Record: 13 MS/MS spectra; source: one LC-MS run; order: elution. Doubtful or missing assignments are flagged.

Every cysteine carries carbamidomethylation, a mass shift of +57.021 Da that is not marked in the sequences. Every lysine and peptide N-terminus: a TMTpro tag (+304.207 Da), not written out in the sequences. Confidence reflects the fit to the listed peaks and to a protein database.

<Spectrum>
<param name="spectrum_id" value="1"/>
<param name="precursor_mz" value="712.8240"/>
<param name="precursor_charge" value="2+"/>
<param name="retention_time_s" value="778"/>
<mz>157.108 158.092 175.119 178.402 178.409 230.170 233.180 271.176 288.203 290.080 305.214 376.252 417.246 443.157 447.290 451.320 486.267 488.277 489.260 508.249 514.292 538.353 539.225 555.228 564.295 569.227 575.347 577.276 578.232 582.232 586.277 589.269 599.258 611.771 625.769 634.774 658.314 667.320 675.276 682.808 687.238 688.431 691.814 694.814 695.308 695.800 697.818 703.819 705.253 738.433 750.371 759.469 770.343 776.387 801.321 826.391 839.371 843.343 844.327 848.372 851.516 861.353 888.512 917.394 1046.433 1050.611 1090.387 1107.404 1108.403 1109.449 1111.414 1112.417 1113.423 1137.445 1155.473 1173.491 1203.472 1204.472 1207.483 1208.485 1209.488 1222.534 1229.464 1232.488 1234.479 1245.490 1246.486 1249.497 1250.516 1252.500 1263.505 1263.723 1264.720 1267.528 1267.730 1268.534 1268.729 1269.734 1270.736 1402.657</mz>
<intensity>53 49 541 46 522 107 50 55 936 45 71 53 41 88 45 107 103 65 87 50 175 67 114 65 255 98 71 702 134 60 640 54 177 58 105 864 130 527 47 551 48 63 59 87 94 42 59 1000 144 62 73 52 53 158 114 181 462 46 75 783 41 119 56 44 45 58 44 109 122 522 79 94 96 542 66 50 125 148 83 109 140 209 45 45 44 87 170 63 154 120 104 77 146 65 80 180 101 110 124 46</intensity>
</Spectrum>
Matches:
1) GSDFDCELR, carrying a sodium ion in place of a proton (+21.982 Da) at an undetermined site (0.90)
Matched peaks: 157.108 = y1-H2O, 158.092 = y1-NH3, 175.119 = y1, 271.176 = y2-NH3, 288.203 = y2, 305.214 = tag ion, 417.246 = y3, 577.276 = y4, 586.277 = b3, 675.276 = y5-NH3, 703.819 = precursor-H2O++, 839.371 = y6, 848.372 = b5, 1109.449 = a7, 1137.445 = b7

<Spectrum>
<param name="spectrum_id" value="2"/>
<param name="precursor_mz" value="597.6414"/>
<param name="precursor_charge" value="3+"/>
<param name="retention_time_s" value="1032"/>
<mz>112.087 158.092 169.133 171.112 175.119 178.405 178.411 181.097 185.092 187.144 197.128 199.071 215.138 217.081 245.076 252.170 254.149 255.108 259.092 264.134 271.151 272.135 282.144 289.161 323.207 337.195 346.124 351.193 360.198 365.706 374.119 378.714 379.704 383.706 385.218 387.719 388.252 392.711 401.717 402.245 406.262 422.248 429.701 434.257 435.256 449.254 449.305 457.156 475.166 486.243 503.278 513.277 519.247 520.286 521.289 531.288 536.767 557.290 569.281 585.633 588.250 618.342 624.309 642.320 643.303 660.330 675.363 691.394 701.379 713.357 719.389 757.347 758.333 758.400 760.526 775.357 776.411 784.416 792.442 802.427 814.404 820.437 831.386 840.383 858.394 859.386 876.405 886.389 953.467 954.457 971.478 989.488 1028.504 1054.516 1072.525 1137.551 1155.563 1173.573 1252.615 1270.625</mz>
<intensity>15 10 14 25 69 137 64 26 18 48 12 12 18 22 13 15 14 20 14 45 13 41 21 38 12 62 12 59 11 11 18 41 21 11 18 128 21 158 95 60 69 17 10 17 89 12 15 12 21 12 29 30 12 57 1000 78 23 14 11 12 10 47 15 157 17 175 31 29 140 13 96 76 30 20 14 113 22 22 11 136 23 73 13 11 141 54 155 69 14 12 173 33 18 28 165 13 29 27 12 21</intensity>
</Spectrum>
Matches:
1) TDPTTLT(-h2o)DEEINR (0.65)
2) TDPTT(-h2o)LTDEEINR (0.25)
3) something unlisted (0.10)
Same sequence; the site is what is uncertain.
Matched peaks (first sequence): 112.087 = imm. R-NH3, 158.092 = y1-NH3, 169.133 = int(LT(-h2o)-CO), 175.119 = y1, 187.144 = int(TL-CO), 197.128 = int(LT(-h2o)), 199.071 = int(T(-h2o)D), 215.138 = int(TL), 217.081 = int(DE-CO), 245.076 = int(DE), 259.092 = int(EE), 271.151 = y2-H2O, 272.135 = y2-NH3, 289.161 = y2, 374.119 = int(DEE), 385.218 = y3-NH3, 402.245 = y3, 406.262 = b1, 429.701 = y7++, 457.156 = int(T(-h2o)DEE), 486.243 = y8++, 503.278 = b2-H2O, 513.277 = y4-H2O, 521.289 = b2, 531.288 = y4, 536.767 = y9++, 618.342 = b3, 642.320 = y5-H2O, 643.303 = y5-NH3, 660.330 = y5, 691.394 = a4, 701.379 = b4-H2O, 719.389 = b4, 757.347 = y6-H2O, 758.333 = y6-NH3, 775.357 = y6, 792.442 = a5, 802.427 = b5-H2O, 820.437 = b5, 840.383 = y7-H2O, 858.394 = y7, 953.467 = y8-H2O, 954.457 = y8-NH3, 971.478 = y8, 1054.516 = y9-H2O, 1072.525 = y9, 1155.563 = y10-H2O, 1173.573 = y10, 1252.615 = y11-H2O, 1270.625 = y11

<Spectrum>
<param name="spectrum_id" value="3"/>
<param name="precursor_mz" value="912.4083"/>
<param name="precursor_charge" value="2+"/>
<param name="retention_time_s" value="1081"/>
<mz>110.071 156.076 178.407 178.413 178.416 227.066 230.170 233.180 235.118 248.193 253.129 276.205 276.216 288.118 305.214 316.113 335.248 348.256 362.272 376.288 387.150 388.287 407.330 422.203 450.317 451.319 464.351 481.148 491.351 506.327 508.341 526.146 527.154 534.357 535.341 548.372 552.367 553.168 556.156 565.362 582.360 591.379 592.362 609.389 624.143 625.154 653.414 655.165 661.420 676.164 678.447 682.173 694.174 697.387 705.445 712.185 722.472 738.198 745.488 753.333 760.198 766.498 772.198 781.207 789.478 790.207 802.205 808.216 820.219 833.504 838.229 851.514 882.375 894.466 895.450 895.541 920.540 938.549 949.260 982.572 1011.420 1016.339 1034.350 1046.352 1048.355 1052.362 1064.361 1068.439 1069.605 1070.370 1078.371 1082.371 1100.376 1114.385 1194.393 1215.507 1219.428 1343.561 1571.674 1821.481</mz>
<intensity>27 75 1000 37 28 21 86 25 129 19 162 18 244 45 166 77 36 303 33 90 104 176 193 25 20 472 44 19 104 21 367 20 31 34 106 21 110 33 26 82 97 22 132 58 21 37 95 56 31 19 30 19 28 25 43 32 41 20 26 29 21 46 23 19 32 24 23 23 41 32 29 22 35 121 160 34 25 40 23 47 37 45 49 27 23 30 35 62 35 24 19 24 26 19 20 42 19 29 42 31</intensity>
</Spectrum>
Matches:
1) CQCEEGFQLDPH (0.80)
2) something unlisted (0.20)
Matched peaks: 110.071 = imm. H, 156.076 = y1, 235.118 = y2-H2O, 253.129 = y2, 305.214 = tag ion, 753.333 = b3, 882.375 = b4, 1011.420 = b5, 1068.439 = b6, 1215.507 = b7, 1343.561 = b8, 1571.674 = b10

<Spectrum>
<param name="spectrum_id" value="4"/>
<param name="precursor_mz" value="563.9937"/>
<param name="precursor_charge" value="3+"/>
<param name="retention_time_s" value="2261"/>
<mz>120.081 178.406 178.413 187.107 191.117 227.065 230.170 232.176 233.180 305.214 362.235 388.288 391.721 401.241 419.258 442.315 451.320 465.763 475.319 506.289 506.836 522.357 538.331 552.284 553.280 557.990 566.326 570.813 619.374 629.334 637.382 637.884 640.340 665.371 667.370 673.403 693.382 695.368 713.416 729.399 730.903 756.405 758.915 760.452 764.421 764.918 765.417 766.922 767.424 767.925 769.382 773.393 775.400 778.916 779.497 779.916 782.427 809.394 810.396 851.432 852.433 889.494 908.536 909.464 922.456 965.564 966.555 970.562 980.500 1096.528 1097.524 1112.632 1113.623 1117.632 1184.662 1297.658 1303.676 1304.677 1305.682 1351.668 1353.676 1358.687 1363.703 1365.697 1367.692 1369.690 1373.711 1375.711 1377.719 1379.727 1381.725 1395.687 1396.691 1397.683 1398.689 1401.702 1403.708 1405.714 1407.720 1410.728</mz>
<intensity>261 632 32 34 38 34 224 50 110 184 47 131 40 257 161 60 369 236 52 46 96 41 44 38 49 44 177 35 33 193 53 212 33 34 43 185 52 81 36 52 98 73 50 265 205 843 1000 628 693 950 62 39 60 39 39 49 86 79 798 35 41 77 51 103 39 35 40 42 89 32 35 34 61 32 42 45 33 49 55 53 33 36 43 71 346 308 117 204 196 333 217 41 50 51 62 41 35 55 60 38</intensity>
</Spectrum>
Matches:
1) GLGLDESGLAK with a sodium ion in place of a proton (+21.982 Da) (unlocalised) (0.40)
2) something unlisted (0.60)
Matched peaks: 305.214 = tag ion, 362.235 = b1, 451.320 = y1, 475.319 = b2, 522.357 = y2, 557.990 = precursor-H2O+++, 570.813 = y8-H2O++, 764.421 = b5-H2O, 779.497 = y5, 782.427 = b5, 908.536 = y6, 980.500 = b7-H2O

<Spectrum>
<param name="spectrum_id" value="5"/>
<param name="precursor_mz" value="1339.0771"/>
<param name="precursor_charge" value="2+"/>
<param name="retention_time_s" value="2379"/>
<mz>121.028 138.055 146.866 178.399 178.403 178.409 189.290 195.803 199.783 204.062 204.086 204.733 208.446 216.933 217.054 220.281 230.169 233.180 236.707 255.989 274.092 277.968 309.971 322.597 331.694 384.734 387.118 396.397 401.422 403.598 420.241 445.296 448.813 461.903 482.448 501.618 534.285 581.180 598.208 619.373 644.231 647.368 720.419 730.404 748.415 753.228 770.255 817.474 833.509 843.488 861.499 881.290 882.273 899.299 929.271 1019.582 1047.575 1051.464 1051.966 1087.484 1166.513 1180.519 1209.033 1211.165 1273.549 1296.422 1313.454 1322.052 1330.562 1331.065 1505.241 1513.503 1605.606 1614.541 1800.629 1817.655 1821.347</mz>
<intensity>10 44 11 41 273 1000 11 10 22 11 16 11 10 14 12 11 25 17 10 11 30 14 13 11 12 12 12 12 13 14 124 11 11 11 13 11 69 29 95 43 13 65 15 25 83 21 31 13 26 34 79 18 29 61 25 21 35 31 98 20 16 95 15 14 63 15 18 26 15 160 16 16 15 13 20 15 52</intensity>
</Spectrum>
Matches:
1) DNLTLWTSENQGDEGDAGEGEN plus a sodium ion in place of a proton (+21.982 Da), site not determined (0.40)
2) something unlisted (0.60)
Matched peaks: 420.241 = b1, 534.285 = b2, 581.180 = y6-NH3, 598.208 = y6, 619.373 = a3, 647.368 = b3, 720.419 = a4, 730.404 = b4-H2O, 748.415 = b4, 753.228 = y8-NH3, 770.255 = y8, 833.509 = a5, 843.488 = b5-H2O, 861.499 = b5, 881.290 = y9-H2O, 882.273 = y9-NH3, 899.299 = y9, 1019.582 = a6, 1047.575 = b6, 1296.422 = y13-NH3, 1313.454 = y13, 1330.562 = precursor-NH3++

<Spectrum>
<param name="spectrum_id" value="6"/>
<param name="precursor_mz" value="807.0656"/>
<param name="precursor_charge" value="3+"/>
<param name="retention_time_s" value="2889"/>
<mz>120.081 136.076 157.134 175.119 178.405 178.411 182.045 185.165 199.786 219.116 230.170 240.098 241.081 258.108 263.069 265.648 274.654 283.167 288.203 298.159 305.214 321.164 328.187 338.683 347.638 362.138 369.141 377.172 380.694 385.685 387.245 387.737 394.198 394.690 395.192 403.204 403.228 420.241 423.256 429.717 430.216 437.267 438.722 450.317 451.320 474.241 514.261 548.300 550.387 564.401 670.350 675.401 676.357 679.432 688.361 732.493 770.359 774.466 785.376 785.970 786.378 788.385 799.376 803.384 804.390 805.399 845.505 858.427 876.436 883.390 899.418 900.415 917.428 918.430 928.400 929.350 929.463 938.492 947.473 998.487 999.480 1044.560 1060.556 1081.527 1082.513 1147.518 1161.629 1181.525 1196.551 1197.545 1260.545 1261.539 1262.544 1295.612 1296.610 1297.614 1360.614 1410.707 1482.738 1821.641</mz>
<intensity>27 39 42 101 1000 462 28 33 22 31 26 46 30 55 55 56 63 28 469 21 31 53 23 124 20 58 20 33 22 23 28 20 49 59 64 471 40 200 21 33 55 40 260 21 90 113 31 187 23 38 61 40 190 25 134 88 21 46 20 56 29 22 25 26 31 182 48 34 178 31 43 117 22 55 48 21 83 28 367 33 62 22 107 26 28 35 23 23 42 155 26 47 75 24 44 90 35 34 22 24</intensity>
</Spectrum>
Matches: not identified

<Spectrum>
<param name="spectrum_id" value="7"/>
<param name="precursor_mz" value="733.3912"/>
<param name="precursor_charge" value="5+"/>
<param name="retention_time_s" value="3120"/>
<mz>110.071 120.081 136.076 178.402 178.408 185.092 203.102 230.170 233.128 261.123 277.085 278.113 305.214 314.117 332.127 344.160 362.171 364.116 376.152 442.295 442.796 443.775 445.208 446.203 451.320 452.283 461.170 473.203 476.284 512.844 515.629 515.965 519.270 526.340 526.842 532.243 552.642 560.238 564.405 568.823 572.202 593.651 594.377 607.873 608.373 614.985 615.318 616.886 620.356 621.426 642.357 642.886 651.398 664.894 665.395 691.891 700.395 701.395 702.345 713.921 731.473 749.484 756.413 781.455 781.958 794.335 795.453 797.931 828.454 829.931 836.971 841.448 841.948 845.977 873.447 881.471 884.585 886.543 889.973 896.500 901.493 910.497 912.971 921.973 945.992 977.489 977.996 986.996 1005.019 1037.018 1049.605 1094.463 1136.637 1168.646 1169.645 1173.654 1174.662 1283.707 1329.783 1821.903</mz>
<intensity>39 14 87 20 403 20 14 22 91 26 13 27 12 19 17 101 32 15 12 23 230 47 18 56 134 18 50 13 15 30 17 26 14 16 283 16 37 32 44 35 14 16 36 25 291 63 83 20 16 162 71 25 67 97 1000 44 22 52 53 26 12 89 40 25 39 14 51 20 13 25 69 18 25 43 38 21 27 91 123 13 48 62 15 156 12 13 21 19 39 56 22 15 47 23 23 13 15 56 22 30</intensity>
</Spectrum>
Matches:
1) FKPAYNPYTEPSM(ox)EVFSYHQGLK as its M+1 isotope (0.99)
Matched peaks: 110.071 = imm. H, 120.081 = imm. F, 136.076 = imm. Y, 185.092 = int(PS), 233.128 = int(PY-CO), 261.123 = int(PY), 277.085 = int(M(ox)E), 278.113 = int(YN), 305.214 = tag ion, 314.117 = int(PSM(ox)-H2O), 332.127 = int(PSM(ox)), 344.160 = int(PYT-H2O), 362.171 = int(PYT), 364.116 = int(SM(ox)E), 376.152 = int(M(ox)EV), 442.796 = b2++, 443.775 = y5++, 446.203 = int(PAYN), 451.320 = y1, 452.283 = b1, 461.170 = int(EPSM(ox)), 526.842 = b4++, 560.238 = int(PSM(ox)EV), 564.405 = y2, 568.823 = y7++, 608.373 = b5++, 614.985 = y13+++, 615.318 = y13+++ isotope, 621.426 = y3, 642.357 = y8++, 665.395 = b6++, 691.891 = y9++, 713.921 = b7++, 731.473 = y4-H2O, 749.484 = y4, 756.413 = y10++, 795.453 = b8++, 797.931 = y11-CH4SO++, 829.931 = y11++, 836.971 = b9-H2O++, 841.448 = y12-CH4SO++, 841.948 = y12-CH4SO++ isotope, 845.977 = b9++, 873.447 = y12++, 884.585 = b2, 886.543 = y5, 889.973 = y13-CH4SO++, 901.493 = b10-H2O++, 910.497 = b10++, 912.971 = y13-H2O++, 921.973 = y13++, 977.489 = y14-H2O++, 977.996 = y14-H2O++ isotope, 1005.019 = y15-CH4SO++, 1037.018 = y15++, 1049.605 = y6, 1136.637 = y7, 1283.707 = y8, 1329.783 = b6

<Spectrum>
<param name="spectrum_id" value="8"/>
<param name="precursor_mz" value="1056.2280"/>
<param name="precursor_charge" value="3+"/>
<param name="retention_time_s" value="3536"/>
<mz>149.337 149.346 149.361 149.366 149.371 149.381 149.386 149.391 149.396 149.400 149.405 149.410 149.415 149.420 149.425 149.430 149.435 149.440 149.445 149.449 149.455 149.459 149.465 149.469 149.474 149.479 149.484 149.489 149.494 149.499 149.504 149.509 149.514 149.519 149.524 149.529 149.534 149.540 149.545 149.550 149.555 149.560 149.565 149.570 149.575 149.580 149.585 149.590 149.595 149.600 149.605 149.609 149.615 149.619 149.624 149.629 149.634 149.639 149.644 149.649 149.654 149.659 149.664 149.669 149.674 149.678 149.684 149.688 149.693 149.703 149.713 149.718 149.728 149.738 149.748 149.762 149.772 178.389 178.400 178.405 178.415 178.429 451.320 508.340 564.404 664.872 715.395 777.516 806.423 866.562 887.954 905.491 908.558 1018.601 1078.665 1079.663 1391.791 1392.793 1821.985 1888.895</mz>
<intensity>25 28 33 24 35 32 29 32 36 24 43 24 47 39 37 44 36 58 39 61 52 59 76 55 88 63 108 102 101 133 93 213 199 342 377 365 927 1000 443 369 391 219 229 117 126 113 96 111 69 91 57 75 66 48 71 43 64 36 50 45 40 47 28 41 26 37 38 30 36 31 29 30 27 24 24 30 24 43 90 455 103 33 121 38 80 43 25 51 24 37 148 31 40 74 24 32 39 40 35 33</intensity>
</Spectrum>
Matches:
1) EKPSYDTETDPSEGLMNVLK as its M+1 isotope (0.35)
2) something unlisted (0.65)
Matched peaks: 451.320 = y1, 564.404 = y2, 664.872 = b6++, 715.395 = b7++, 777.516 = y4, 866.562 = b2, 887.954 = b10++, 908.558 = y5, 1078.665 = y7, 1079.663 = y7 isotope, 1391.791 = y10, 1392.793 = y10 isotope

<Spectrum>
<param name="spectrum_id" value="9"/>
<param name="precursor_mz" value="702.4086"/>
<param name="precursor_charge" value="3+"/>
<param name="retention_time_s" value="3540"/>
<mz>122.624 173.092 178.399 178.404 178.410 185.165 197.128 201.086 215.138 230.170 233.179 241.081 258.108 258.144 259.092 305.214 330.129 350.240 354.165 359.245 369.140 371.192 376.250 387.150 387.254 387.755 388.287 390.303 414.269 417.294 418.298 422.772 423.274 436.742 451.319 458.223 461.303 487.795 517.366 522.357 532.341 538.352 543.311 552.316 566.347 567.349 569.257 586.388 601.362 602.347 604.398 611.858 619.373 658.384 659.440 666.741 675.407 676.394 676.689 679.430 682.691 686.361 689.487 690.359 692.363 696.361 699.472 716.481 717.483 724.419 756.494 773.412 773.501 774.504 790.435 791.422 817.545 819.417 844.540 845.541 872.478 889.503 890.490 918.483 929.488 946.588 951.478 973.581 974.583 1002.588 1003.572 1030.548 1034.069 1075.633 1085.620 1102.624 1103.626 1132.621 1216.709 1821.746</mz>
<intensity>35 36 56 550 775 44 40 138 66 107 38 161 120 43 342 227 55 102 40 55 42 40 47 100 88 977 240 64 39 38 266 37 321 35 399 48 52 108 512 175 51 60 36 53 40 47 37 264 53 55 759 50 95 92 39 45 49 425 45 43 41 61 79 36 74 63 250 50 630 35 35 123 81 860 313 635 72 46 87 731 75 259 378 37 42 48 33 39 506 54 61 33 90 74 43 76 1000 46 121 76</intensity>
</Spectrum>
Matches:
1) LVSIGAEEIVD(-h2o)GNAK (0.85)
2) something unlisted (0.15)
Matched peaks: 173.092 = int(AE-CO), 201.086 = int(AE), 241.081 = int(EE-H2O), 258.108 = int(GAE), 258.144 = int(SIG), 259.092 = int(EE), 305.214 = tag ion, 330.129 = int(AEE), 371.192 = int(IGAE), 387.150 = int(GAEE), 390.303 = a1, 418.298 = b1, 436.742 = y6-NH3++, 451.319 = y1, 517.366 = b2, 522.357 = y2, 586.388 = b3-H2O, 604.398 = b3, 619.373 = y3-NH3, 675.407 = y4-H2O, 676.394 = y4-NH3, 686.361 = y11-NH3++, 689.487 = a4, 699.472 = b4-H2O, 717.483 = b4, 756.494 = b5-H2O, 773.412 = y5-NH3, 774.504 = b5, 790.435 = y5, 817.545 = a6, 845.541 = b6, 872.478 = y6-NH3, 889.503 = y6, 946.588 = a7, 974.583 = b7, 1002.588 = y7, 1075.633 = a8, 1085.620 = b8-H2O, 1103.626 = b8, 1216.709 = b9

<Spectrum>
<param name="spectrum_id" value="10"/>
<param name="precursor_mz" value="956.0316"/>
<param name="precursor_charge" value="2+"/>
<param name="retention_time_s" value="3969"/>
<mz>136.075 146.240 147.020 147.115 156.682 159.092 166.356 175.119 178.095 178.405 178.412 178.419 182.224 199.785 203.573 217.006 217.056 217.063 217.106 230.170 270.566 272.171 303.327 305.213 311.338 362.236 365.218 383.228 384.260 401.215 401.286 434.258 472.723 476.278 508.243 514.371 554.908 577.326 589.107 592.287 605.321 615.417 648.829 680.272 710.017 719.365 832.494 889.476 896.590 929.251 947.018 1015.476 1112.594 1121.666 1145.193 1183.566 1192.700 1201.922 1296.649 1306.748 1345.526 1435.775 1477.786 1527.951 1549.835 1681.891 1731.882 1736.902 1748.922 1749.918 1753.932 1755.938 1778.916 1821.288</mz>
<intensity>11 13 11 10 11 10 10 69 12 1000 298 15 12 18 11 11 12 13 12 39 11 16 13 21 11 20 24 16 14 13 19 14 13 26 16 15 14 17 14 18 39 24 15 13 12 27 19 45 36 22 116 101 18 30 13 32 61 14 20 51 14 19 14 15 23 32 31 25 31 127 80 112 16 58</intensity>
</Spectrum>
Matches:
1) GNENAN(-nh3)GAPAITLLIR (0.70)
2) something unlisted (0.30)
Matched peaks: 175.119 = y1, 305.213 = tag ion, 362.236 = b1, 383.228 = int(PAIT), 384.260 = y3-NH3, 401.286 = y3, 476.278 = b2, 514.371 = y4, 577.326 = a3, 605.321 = b3, 615.417 = y5, 719.365 = b4, 896.590 = y8, 1015.476 = b8, 1121.666 = y11, 1183.566 = b10, 1192.700 = y12, 1296.649 = b11, 1306.748 = y13, 1549.835 = y15

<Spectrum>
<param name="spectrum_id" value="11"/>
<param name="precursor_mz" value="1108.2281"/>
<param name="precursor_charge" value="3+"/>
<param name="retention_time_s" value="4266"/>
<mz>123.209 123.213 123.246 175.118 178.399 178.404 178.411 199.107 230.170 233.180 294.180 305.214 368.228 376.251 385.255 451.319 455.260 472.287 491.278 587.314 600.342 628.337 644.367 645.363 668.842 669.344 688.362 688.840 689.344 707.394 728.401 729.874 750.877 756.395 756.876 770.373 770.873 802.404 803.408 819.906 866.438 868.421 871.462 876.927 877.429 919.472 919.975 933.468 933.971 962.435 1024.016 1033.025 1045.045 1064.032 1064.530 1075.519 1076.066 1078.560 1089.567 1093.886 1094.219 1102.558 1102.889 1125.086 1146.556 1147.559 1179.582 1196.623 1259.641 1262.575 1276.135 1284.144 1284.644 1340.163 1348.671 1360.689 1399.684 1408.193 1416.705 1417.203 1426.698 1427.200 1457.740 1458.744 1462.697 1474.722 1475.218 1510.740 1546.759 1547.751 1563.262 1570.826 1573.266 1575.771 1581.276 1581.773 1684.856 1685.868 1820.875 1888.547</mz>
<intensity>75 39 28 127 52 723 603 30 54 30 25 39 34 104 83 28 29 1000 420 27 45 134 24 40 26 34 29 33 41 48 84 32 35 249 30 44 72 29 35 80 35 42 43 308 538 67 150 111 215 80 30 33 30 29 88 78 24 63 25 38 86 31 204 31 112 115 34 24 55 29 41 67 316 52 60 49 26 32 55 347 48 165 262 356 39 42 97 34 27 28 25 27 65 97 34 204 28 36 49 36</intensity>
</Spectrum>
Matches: no reliable match

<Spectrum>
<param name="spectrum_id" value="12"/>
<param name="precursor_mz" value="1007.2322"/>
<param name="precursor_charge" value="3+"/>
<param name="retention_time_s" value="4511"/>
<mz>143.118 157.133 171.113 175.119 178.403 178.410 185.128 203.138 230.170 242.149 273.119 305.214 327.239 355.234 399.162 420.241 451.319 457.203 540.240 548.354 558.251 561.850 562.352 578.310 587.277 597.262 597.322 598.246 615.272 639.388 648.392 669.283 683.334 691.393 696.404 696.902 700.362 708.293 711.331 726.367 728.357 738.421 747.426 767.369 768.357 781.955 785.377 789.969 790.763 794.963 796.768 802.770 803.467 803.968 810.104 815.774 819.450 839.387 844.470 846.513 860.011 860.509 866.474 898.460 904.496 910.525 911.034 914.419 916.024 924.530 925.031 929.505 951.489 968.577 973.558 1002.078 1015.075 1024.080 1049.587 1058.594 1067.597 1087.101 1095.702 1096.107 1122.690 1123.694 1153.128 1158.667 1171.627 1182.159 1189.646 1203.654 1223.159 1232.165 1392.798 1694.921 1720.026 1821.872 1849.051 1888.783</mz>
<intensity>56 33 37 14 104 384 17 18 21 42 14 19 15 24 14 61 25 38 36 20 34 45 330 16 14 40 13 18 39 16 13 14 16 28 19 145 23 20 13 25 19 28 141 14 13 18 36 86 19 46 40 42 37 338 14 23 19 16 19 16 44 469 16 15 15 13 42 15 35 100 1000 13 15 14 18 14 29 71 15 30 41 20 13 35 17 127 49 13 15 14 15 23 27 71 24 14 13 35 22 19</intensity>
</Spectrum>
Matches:
1) DGTLKPGDTIIEPTSGNTGIGLALA (0.99)
Matched peaks: 143.118 = int(GI-CO), 171.113 = int(GI), 185.128 = y2-H2O, 203.138 = y2, 242.149 = int(GLA), 273.119 = int(GNT), 305.214 = tag ion, 355.234 = int(IGLA), 420.241 = b1, 457.203 = int(PTSGN), 558.251 = int(PTSGNT), 562.352 = b5++, 578.310 = b3, 597.322 = int(PGDTII), 639.388 = b7++, 691.393 = b4, 696.902 = b8++, 738.421 = b9-H2O++, 747.426 = b9++, 794.963 = b10-H2O++, 803.968 = b10++, 860.509 = b11++, 916.024 = b12-H2O++, 925.031 = b12++, 973.558 = b13++, 1015.075 = b14-H2O++, 1024.080 = b14++, 1058.594 = b15-H2O++, 1067.597 = b15++, 1087.101 = b16-H2O++, 1095.702 = a5, 1096.107 = b16++, 1123.694 = b5, 1153.128 = b17++, 1171.627 = y13, 1203.654 = b18++, 1223.159 = b19-H2O++, 1232.165 = b19++, 1392.798 = b8, 1720.026 = b11, 1849.051 = b12

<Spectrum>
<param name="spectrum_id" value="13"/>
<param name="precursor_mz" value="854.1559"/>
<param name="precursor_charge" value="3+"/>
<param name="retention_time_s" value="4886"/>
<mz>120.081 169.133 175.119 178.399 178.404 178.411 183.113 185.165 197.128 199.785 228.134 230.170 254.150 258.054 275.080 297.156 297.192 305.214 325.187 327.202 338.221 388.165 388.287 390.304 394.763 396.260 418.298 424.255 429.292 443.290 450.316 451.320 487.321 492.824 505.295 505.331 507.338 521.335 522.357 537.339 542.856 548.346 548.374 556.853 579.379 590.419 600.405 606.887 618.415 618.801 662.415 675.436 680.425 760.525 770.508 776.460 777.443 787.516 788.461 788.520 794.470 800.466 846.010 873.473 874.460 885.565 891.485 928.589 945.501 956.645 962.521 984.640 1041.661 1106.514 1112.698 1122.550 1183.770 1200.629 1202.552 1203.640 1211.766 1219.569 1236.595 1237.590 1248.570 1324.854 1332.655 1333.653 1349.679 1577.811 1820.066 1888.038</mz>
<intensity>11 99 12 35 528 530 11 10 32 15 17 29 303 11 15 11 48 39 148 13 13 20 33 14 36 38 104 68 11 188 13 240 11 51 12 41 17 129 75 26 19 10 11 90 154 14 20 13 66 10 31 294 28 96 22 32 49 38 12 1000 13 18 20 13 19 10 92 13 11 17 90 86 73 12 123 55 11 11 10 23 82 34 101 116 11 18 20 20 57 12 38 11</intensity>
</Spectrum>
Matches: no reliable match

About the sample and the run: This sample is of Homo sapiens origin. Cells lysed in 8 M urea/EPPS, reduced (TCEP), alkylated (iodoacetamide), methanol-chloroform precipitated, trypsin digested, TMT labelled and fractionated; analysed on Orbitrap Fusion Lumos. Protease used: trypsin. Fragment spectra were generated by HCD and measured on Orbitrap Fusion Lumos.